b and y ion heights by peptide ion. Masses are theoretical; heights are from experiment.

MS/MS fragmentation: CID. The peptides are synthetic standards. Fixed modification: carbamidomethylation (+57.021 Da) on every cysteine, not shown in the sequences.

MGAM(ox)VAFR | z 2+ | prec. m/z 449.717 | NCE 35
m=175.119 h=12 <y_1>; m=189.069 h=18 <b_2>; m=260.106 h=24 <b_3>; m=320.168 h=7 <y_5^2>; m=322.187 h=34 <y_2>; m=355.686 h=46 <y_6^2>;
m=384.197 h=15 <y_7^2>; m=393.224 h=75 <y_3>; m=407.142 h=25 <b_4>; m=492.293 h=59 <y_4>; m=506.210 h=19 <b_5>; m=577.247 h=11 <b_6>;
m=639.328 h=43 <y_5>; m=710.365 h=29 <y_6>; m=724.316 h=8 <b_7>; m=767.387 h=100 <y_7>

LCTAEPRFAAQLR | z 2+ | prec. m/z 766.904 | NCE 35
m=274.122 h=3 <b_2>; m=288.203 h=1 <y_2>; m=353.206 h=1 <y_6^2>; m=375.170 h=1 <b_3>; m=414.705 h=1 <b_7^2>; m=416.262 h=1 <y_3>;
m=431.256 h=1 <y_7^2>; m=446.207 h=1 <b_4>; m=479.783 h=100 <y_8^2>; m=487.299 h=8 <y_4>; m=488.239 h=2 <b_8^2>; m=544.304 h=1 <y_9^2>;
m=558.336 h=6 <y_5>; m=559.277 h=2 <b_10^2>; m=575.249 h=2 <b_5>; m=579.823 h=3 <y_10^2>; m=623.306 h=1 <b_11^2>; m=630.346 h=4 <y_11^2>;
m=672.302 h=2 <b_6>; m=679.848 h=1 <b_12^2>; m=705.404 h=11 <y_6>; m=710.362 h=3 <y_12^2>; m=828.403 h=3 <b_7>; m=861.505 h=1 <y_7>;
m=958.558 h=6 <y_8>; m=975.472 h=1 <b_8>; m=1046.509 h=3 <b_9>; m=1087.601 h=1 <y_9>; m=1117.546 h=5 <b_10>; m=1158.638 h=1 <y_10>;
m=1245.604 h=7 <b_11>; m=1259.686 h=1 <y_11>; m=1358.688 h=13 <b_12>

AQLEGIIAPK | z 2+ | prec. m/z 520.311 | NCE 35
m=147.113 h=1 <y_1>; m=200.103 h=22 <b_2>; m=244.166 h=18 <y_2>; m=271.189 h=1 <y_5^2>; m=299.700 h=1 <y_6^2>; m=313.187 h=9 <b_3>;
m=315.203 h=22 <y_3>; m=364.221 h=1 <y_7^2>; m=420.763 h=19 <y_8^2>; m=428.287 h=10 <y_4>; m=442.230 h=13 <b_4>; m=484.792 h=16 <y_9^2>;
m=499.251 h=15 <b_5>; m=541.371 h=4 <y_5>; m=598.392 h=35 <y_6>; m=612.335 h=5 <b_6>; m=725.419 h=8 <b_7>; m=727.435 h=45 <y_7>;
m=796.456 h=32 <b_8>; m=840.519 h=100 <y_8>; m=893.509 h=1 <b_9>

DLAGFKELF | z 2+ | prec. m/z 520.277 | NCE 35
m=166.086 h=30 <y_1>; m=229.118 h=48 <b_2>; m=279.170 h=8 <y_2>; m=300.155 h=25 <b_3>; m=316.674 h=1 <b_6^2>; m=342.192 h=1 <y_5^2>;
m=357.177 h=10 <b_4>; m=381.195 h=1 <b_7^2>; m=406.221 h=8 <y_7^2>; m=408.213 h=2 <y_3>; m=437.737 h=18 <b_8^2>; m=504.245 h=18 <b_5>;
m=536.308 h=24 <y_4>; m=632.340 h=2 <b_6>; m=683.376 h=15 <y_5>; m=740.398 h=64 <y_6>; m=761.383 h=13 <b_7>; m=811.435 h=85 <y_7>;
m=874.467 h=100 <b_8>

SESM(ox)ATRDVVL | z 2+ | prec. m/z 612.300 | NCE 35
m=217.082 h=1 <b_2>; m=231.170 h=11 <y_2>; m=301.187 h=1 <y_5^2>; m=304.114 h=1 <b_3>; m=330.239 h=1 <y_3>; m=387.229 h=1 <y_7^2>;
m=390.171 h=1 <b_7^2>; m=445.266 h=1 <y_4>; m=447.685 h=2 <b_8^2>; m=451.149 h=1 <b_4>; m=460.747 h=1 <y_8^2>; m=497.219 h=53 <b_9^2>;
m=504.263 h=4 <y_9^2>; m=522.186 h=1 <b_5>; m=546.753 h=100 <b_10^2>; m=601.367 h=2 <y_5>; m=623.234 h=1 <b_6>; m=702.414 h=2 <y_6>;
m=773.452 h=1 <y_7>; m=779.335 h=4 <b_7>; m=894.362 h=3 <b_8>; m=920.487 h=1 <y_8>; m=993.431 h=45 <b_9>; m=1007.519 h=2 <y_9>;
m=1092.499 h=5 <b_10>; m=1136.562 h=1 <y_10>

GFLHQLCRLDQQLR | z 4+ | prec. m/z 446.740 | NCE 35
m=144.605 h=1 <y_2^2>; m=175.119 h=1 <y_1>; m=205.097 h=4 <b_2>; m=208.634 h=1 <y_3^2>; m=228.124 h=1 <b_4^2>; m=288.203 h=1 <y_2>;
m=292.153 h=1 <b_5^2>; m=310.182 h=1 <y_7^3>; m=318.181 h=1 <b_3>; m=330.177 h=1 <y_5^2>; m=338.176 h=1 <b_8^3>; m=348.695 h=1 <b_6^2>;
m=363.526 h=1 <y_8^3>; m=401.221 h=1 <y_9^3>; m=414.213 h=1 <b_10^3>; m=416.262 h=1 <y_3>; m=428.710 h=1 <b_7^2>; m=455.240 h=1 <b_4>;
m=456.900 h=1 <b_11^3>; m=464.770 h=1 <y_7^2>; m=489.593 h=5 <y_11^3>; m=499.586 h=1 <b_12^3>; m=506.761 h=1 <b_8^2>; m=527.288 h=100 <y_12^3>;
m=537.280 h=1 <b_13^3>; m=544.320 h=1 <y_4>; m=544.785 h=2 <y_8^2>; m=563.303 h=1 <b_9^2>; m=576.310 h=1 <y_13^3>; m=583.299 h=1 <b_5>;
m=601.327 h=1 <y_9^2>; m=620.816 h=1 <b_10^2>; m=659.347 h=1 <y_5>; m=665.356 h=2 <y_10^2>; m=684.846 h=1 <b_11^2>; m=696.383 h=1 <b_6>;
m=733.886 h=1 <y_11^2>; m=748.875 h=1 <b_12^2>; m=772.431 h=1 <y_6>; m=790.428 h=1 <y_12^2>; m=805.417 h=1 <b_13^2>; m=856.413 h=1 <b_7>;
m=1012.515 h=1 <b_8>

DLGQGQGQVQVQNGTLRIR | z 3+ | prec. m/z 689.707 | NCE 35
m=229.118 h=4 <b_2>; m=279.198 h=1 <y_4^2>; m=286.140 h=2 <b_3>; m=288.203 h=1 <y_2>; m=329.722 h=1 <y_5^2>; m=358.232 h=1 <y_6^2>;
m=414.198 h=5 <b_4>; m=415.254 h=4 <y_7^2>; m=444.304 h=2 <y_3>; m=471.220 h=3 <b_5>; m=479.283 h=3 <y_8^2>; m=528.817 h=4 <y_9^2>;
m=557.388 h=3 <y_4>; m=592.847 h=8 <y_10^2>; m=599.278 h=6 <b_6>; m=642.381 h=8 <y_11^2>; m=656.300 h=7 <b_7>; m=706.410 h=5 <y_12^2>;
m=715.457 h=3 <y_6>; m=734.921 h=35 <y_13^2>; m=784.358 h=4 <b_8>; m=798.950 h=22 <y_14^2>; m=827.461 h=100 <y_15^2>; m=829.500 h=5 <y_7>;
m=883.427 h=3 <b_9>; m=890.458 h=3 <b_17^2>; m=891.490 h=12 <y_16^2>; m=920.001 h=37 <y_17^2>; m=957.559 h=1 <y_8>; m=976.543 h=4 <y_18^2>;
m=1011.485 h=1 <b_10>; m=1056.627 h=1 <y_9>; m=1110.554 h=1 <b_11>; m=1238.612 h=1 <b_12>

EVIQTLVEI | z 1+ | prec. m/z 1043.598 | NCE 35
m=342.202 h=1 <b_3>; m=360.213 h=1 <y_3>; m=470.261 h=3 <b_4>; m=473.297 h=1 <y_4>; m=571.309 h=10 <b_5>; m=574.345 h=2 <y_5>;
m=684.393 h=39 <b_6>; m=702.403 h=8 <y_6>; m=783.461 h=84 <b_7>; m=815.487 h=5 <y_7>; m=912.504 h=100 <b_8>; m=914.556 h=1 <y_8>

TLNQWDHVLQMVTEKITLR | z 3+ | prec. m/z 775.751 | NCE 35
m=288.203 h=3 <y_2>; m=315.719 h=5 <y_5^2>; m=329.182 h=2 <b_3>; m=380.240 h=1 <y_6^2>; m=389.251 h=12 <y_3>; m=430.764 h=12 <y_7^2>;
m=448.206 h=1 <b_7^2>; m=457.241 h=4 <b_4>; m=480.298 h=8 <y_8^2>; m=502.335 h=35 <y_4>; m=545.818 h=12 <y_9^2>; m=554.283 h=8 <b_9^2>;
m=609.847 h=15 <y_10^2>; m=618.312 h=26 <b_10^2>; m=630.430 h=26 <y_5>; m=643.320 h=6 <b_5>; m=666.389 h=22 <y_11^2>; m=683.832 h=12 <b_11^2>;
m=715.924 h=15 <y_12^2>; m=733.366 h=10 <b_12^2>; m=758.347 h=34 <b_6>; m=759.472 h=31 <y_6>; m=783.890 h=2 <b_13^2>; m=784.453 h=18 <y_13^2>;
m=841.967 h=43 <y_14^2>; m=848.412 h=2 <b_14^2>; m=860.520 h=63 <y_7>; m=895.406 h=7 <b_7>; m=912.459 h=4 <b_15^2>; m=935.006 h=75 <y_15^2>;
m=959.588 h=20 <y_8>; m=969.001 h=12 <b_16^2>; m=994.474 h=8 <b_8>; m=999.035 h=13 <y_16^2>; m=1019.525 h=7 <b_17^2>; m=1056.057 h=100 <y_17^2>;
m=1076.067 h=3 <b_18^2>; m=1090.629 h=17 <y_9>; m=1107.558 h=10 <b_9>; m=1112.599 h=2 <y_18^2>; m=1218.688 h=8 <y_10>; m=1235.617 h=11 <b_10>;
m=1331.771 h=5 <y_11>; m=1366.657 h=5 <b_11>; m=1430.840 h=1 <y_12>; m=1465.726 h=6 <b_12>; m=1566.773 h=1 <b_13>; m=1567.899 h=1 <y_13>;
m=1682.926 h=1 <y_14>; m=1695.816 h=2 <b_14>; m=1823.911 h=1 <b_15>; m=1936.995 h=1 <b_16>

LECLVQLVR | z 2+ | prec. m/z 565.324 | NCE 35
m=175.119 h=15 <y_1>; m=243.134 h=27 <b_2>; m=274.187 h=40 <y_2>; m=364.245 h=1 <y_6^2>; m=387.271 h=29 <y_3>; m=403.165 h=30 <b_3>;
m=444.260 h=53 <y_7^2>; m=508.781 h=7 <y_8^2>; m=515.330 h=70 <y_4>; m=516.249 h=37 <b_4>; m=614.398 h=56 <y_5>; m=615.317 h=51 <b_5>;
m=727.482 h=39 <y_6>; m=743.376 h=13 <b_6>; m=856.460 h=33 <b_7>; m=887.513 h=100 <y_7>; m=955.528 h=39 <b_8>; m=1016.556 h=2 <y_8>

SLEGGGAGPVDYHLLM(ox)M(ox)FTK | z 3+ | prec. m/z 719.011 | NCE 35
m=201.123 h=1 <b_2>; m=248.160 h=1 <y_2>; m=330.166 h=5 <b_3>; m=345.153 h=1 <y_5^2>; m=387.187 h=2 <b_4>; m=395.229 h=1 <y_3>;
m=444.209 h=1 <b_5>; m=458.238 h=1 <y_7^2>; m=501.230 h=2 <b_6>; m=526.767 h=1 <y_8^2>; m=542.264 h=1 <y_4>; m=572.267 h=5 <b_7>;
m=608.299 h=5 <y_9^2>; m=620.783 h=1 <b_13^2>; m=629.289 h=2 <b_8>; m=665.812 h=3 <y_10^2>; m=689.300 h=2 <y_5>; m=726.342 h=1 <b_9>;
m=763.873 h=13 <y_12^2>; m=792.383 h=54 <y_13^2>; m=802.384 h=1 <y_6>; m=807.385 h=1 <b_16^2>; m=825.410 h=1 <b_10>; m=827.902 h=12 <y_14^2>;
m=856.413 h=19 <y_15^2>; m=880.903 h=1 <b_17^2>; m=884.923 h=22 <y_16^2>; m=913.434 h=94 <y_17^2>; m=915.468 h=4 <y_7>; m=940.437 h=2 <b_11>;
m=954.437 h=1 <b_18^2>; m=977.956 h=100 <y_18^2>; m=1004.961 h=1 <b_19^2>; m=1103.500 h=1 <b_12>; m=1215.590 h=1 <y_9>; m=1240.559 h=1 <b_13>;
m=1330.617 h=1 <y_10>; m=1526.738 h=1 <y_12>